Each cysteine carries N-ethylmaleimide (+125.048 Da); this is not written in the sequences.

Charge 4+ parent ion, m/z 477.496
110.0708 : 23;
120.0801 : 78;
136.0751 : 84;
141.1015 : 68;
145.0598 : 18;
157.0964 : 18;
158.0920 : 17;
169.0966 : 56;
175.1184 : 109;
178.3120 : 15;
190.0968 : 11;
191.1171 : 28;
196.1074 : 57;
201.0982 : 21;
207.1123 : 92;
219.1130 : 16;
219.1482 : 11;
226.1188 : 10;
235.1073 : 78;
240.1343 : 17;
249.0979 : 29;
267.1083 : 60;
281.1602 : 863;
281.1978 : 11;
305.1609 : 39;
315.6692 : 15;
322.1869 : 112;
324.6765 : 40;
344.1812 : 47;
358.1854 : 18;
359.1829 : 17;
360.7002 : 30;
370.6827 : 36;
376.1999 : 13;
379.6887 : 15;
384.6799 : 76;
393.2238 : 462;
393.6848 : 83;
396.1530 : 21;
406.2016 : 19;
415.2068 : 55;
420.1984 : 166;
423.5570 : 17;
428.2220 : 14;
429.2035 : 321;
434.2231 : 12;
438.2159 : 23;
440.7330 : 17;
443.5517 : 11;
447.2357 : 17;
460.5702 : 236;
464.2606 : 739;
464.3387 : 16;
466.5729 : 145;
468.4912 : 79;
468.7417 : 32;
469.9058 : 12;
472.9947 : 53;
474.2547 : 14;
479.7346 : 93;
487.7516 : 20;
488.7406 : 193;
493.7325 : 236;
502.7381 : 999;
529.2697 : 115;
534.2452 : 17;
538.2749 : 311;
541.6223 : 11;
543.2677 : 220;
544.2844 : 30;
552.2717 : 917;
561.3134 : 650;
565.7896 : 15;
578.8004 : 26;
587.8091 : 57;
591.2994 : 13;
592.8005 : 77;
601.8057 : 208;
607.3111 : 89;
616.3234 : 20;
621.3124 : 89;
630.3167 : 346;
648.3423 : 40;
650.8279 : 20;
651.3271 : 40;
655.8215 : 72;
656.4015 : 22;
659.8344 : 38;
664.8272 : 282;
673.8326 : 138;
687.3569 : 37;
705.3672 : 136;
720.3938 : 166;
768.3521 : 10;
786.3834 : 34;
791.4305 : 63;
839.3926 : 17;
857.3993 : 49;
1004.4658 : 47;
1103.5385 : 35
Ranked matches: {"EHERPHAFVVGSPAAFR": "firm"}
PTMs: none | Calculated mass: 1905.9598 Da | Explained intensity: 77% | Measured neutral mass: 1905.955 Da
Explained peaks: [(110.0708, "H immonium"), (120.0801, "F immonium"), (141.1015, "internal PA-CO"), (145.0598, "internal GS"), (157.0964, "internal VG"), (158.0920, "y1-NH3"), (169.0966, "internal PA"), (175.1184, "y1"), (191.1171, "internal AF-CO"), (219.1130, "internal AF"), (240.1343, "internal PAA"), (249.0979, "b2-H2O"), (267.1083, "b2"), (281.1602, "y5(2+)"), (305.1609, "y2-NH3"), (315.6692, "y6-H2O(2+)"), (322.1869, "y2"), (324.6765, "y6(2+)"), (344.1812, "y7-H2O(2+)"), (376.1999, "y3-NH3"), (384.6799, "b6-H2O(2+)"), (393.2238, "y3"), (393.6848, "b6(2+)"), (396.1530, "b3"), (420.1984, "b7-H2O(2+)"), (429.2035, "b7(2+)"), (447.2357, "y4-NH3"), (464.2606, "y4"), (472.9947, "prec-H2O(4+)"), (493.7325, "b8-H2O(2+)"), (502.7381, "b8(2+)"), (529.2697, "b15(3+)"), (534.2452, "b4-H2O"), (543.2677, "b9-H2O(2+)"), (544.2844, "y5-NH3"), (552.2717, "b9(2+)"), (561.3134, "y5"), (592.8005, "b10-H2O(2+)"), (601.8057, "b10(2+)"), (621.3124, "b11-H2O(2+)"), (630.3167, "b11(2+)"), (648.3423, "y6"), (664.8272, "b12-H2O(2+)"), (673.8326, "b12(2+)"), (687.3569, "y7-H2O"), (705.3672, "y7"), (768.3521, "b6-H2O"), (839.3926, "b7-H2O"), (857.3993, "b7"), (1004.4658, "b8"), (1103.5385, "b9")]

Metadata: The study's record names Yarrowia lipolytica and Rhodotorula toruloides. Sample details: strain: IFO0880; material: cells; method: label-free data-dependent acquisition, Orbitrap Fusion Lumos. Enzyme used for proteolysis: trypsin. Ion dissociation was performed by HCD.